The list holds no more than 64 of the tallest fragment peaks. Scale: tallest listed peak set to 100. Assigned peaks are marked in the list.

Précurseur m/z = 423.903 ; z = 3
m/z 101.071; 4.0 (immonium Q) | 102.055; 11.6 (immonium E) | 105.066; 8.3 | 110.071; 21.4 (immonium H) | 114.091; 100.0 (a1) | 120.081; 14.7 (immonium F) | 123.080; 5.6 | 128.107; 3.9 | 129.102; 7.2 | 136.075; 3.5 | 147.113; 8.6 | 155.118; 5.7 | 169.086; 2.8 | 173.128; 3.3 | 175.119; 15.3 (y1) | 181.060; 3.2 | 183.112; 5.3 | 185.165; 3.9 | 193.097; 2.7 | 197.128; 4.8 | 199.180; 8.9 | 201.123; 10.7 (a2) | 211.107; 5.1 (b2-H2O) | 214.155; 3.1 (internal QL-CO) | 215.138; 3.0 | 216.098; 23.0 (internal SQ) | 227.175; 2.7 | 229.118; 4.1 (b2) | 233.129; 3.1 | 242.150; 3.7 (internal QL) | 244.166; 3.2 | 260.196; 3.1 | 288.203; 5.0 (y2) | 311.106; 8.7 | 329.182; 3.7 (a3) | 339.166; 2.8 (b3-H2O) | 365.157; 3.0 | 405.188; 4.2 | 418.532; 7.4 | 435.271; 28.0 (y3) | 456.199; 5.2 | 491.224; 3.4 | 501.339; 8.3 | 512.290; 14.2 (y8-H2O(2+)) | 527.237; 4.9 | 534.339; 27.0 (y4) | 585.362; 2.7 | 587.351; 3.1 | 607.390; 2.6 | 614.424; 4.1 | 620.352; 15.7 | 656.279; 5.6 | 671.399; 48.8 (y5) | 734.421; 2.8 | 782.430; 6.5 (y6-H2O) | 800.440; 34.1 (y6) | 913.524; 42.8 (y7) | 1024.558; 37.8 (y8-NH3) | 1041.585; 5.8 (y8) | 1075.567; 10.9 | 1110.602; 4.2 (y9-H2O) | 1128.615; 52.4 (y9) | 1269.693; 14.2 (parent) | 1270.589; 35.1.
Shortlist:
* [+42.0106]-VSQLEHVFIR, 85%
* other, 15%
Elemental formula: C58H92N16O16
Matched intensity: 71%
Bonds covered: 9 of 9
Precursor neutral mass: 1268.687 Da
Order not fixed by the main ion series: none

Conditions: Derived from Nicotiana benthamiana. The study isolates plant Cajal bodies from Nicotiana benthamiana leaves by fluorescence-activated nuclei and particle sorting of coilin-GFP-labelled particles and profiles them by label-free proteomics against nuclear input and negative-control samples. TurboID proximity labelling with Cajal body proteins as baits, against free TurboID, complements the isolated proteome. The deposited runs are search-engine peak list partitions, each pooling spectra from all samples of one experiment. Conditions of this sample: material: leaf nuclear fractions and isolated Cajal bodies; extract: fluorescence-activated sorted nuclei and particles, crosslink reversed; method: label-free, Orbitrap Exploris 480, top20 HCD; pooled peak list. For digestion, trypsin was used. Where isotope peaks gave a fragment's charge, it was converted to its singly charged m/z.